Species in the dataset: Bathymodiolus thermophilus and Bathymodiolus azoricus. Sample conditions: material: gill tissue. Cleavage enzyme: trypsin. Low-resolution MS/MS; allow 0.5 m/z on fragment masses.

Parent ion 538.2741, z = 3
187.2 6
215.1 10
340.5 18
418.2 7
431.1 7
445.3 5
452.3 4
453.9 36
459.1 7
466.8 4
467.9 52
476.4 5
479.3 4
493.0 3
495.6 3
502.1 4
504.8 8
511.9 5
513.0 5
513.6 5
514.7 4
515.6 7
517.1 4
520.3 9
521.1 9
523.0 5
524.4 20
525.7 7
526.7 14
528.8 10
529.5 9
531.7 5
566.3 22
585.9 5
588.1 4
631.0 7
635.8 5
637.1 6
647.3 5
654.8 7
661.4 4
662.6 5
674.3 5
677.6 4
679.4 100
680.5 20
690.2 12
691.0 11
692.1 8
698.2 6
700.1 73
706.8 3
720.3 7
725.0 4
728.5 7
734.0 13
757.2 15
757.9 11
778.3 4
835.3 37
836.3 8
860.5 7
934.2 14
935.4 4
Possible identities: {"TLPM[Oxidation]FNDVLNFASK": 0.99}
Mods: oxidation on M4
Formula: C73H113N17O22S
Theoretical neutral mass: 1611.7967 Da
Precursor error: +2.3 ppm
Explained intensity: 57%
Bonds covered: 9 of 13
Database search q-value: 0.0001
Observed mass: 1611.800 Da
Assigned peaks: y4 452.3, y5 566.3, y6 679.4, y6^2 340.5, y7 778.3, y12^2 700.1, b2 215.1, b4 459.1, b6 720.3, b7 835.3, b8 934.2, b8^2 467.9, b9^2 524.4, b12^2 690.2, b13^2 734.0, y6 iso1 680.5, b7 iso1 836.3, b8 iso1 935.4